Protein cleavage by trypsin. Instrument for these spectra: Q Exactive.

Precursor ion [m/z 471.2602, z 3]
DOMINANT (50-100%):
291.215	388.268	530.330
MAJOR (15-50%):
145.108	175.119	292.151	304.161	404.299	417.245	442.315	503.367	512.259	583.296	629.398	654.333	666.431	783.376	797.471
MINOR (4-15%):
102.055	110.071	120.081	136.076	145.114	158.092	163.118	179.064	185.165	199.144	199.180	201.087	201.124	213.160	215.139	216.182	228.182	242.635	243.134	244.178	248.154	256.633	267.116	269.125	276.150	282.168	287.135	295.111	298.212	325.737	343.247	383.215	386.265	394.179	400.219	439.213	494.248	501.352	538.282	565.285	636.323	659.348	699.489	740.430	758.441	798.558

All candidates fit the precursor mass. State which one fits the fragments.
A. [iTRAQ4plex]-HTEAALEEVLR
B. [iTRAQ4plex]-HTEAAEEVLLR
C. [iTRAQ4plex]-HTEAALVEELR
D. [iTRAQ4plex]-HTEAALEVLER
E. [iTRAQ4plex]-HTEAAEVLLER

Candidate E: [iTRAQ4plex]-HTEAAEVLLER.

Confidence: near certain, 99%
Ions assigned: y1 175.119, y2 304.161, y3 417.245, y4 530.330, y5 629.398, y6 758.441, b1 282.168, b2 383.215, b3 512.259, b3(2+) 256.633, b4 583.296, b4(2+) 292.151, b5 654.333, b6 783.376, y1-NH3 158.092, y2-NH3 287.135, y3-NH3 400.219, y6-H2O 740.430, b3-H2O 494.248, b4-H2O 565.285, b5-H2O 636.323, internal VL-CO 185.165, internal EA 201.087, internal VL 213.160, internal LE-CO 215.139, internal LE 243.134, immonium E 102.055, immonium H 110.071, cleaved tag 145.108